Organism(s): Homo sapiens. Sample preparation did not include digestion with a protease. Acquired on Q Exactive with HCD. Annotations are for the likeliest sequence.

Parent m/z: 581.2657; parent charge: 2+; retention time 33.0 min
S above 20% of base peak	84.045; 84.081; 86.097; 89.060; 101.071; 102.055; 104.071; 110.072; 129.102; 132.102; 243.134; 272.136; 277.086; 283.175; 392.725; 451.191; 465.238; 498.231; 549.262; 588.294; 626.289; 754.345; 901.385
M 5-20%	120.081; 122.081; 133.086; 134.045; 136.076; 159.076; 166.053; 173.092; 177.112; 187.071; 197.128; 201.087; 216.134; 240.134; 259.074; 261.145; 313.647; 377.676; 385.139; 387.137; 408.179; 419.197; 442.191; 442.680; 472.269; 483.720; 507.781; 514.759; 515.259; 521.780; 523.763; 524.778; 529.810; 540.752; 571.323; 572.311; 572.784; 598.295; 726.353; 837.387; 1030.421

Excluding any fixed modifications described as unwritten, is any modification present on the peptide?
Yes, specifically oxidation on M7.

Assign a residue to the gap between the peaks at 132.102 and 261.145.
The difference is 129.043, which corresponds to glutamate (E), residue mass 129.043.

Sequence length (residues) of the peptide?
Its length is 9 residues.

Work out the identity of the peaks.
* 132.102 = y1 +L
* 261.145 = y2 +E
* 408.179 = y3 +M[Oxidation]
* 272.136 = b2 +RD
* 498.231 = b4 +PE
* 626.289 = b5 +Q
* 313.647 = b5++
* 754.345 = b6 +Q
* 377.676 = b6++
* 901.385 = b7 +M[Oxidation]
* 451.191 = b7++
* 1030.421 = b8 +E
* 243.134 = y2-H2O
* 837.387 = b7-CH4SO
* 442.191 = b7-H2O++
* 442.680 = b7-NH3++
* 598.295 = a5
* 726.353 = a6
* 549.262 = prec-CH4SO++
* 84.045 = Imm-E-H2O
* 86.097 = Imm-L/I
* 101.071 = Imm-Q
* 102.055 = Imm-E

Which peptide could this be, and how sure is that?
1. RDPEQQM[Oxidation]EL [firm]

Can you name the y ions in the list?
y1, y2 and y3.

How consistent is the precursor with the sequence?
Theory gives m/z 581.2639; the error is then +3.1 ppm.

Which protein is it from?
Low-density lipoprotein receptor class A domain-containing protein 4 (LDLRAD4, O15165), residues 192 to 200.